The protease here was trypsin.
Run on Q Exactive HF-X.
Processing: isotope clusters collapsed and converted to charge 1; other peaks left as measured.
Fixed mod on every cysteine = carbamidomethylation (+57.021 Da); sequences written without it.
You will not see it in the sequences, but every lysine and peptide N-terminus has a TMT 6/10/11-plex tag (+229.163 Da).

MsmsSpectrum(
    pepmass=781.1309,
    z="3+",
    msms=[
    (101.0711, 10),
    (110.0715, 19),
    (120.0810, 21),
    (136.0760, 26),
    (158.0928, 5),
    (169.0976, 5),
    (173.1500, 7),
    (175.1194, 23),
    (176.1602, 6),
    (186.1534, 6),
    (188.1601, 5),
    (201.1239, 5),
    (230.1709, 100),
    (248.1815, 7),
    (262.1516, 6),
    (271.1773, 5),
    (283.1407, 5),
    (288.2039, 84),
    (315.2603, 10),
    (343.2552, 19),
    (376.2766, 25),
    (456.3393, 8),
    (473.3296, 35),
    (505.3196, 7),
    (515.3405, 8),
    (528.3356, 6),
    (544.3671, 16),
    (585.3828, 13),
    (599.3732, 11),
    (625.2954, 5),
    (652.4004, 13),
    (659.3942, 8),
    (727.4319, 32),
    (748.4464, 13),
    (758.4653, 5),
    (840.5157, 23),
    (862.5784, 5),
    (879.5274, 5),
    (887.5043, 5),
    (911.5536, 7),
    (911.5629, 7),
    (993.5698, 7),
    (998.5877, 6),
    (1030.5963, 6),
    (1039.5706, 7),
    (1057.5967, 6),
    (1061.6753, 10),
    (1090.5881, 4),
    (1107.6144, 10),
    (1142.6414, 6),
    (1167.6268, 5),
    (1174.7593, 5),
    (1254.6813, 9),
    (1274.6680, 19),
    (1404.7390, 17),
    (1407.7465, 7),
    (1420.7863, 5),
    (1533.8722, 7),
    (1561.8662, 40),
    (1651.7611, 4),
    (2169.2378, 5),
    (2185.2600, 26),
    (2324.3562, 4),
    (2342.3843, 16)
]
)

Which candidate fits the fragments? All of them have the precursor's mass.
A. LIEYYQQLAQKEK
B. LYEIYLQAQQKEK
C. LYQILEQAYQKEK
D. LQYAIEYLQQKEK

Which one? A, LIEYYQQLAQKEK. Ion types: b and y; matched: 11 for A, 6 for B, 4 for C and 4 for D.

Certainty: secure
Fragment matches:
101.0711  Imm-Q
136.0760  Imm-Y
230.1709  tag ion
315.2603  a1
343.2552  b1
376.2766  y1
456.3393  b2
505.3196  y2
585.3828  b3
748.4464  b4
862.5784  y3
1039.5706  b6
1061.6753  y5
1167.6268  b7
1174.7593  y6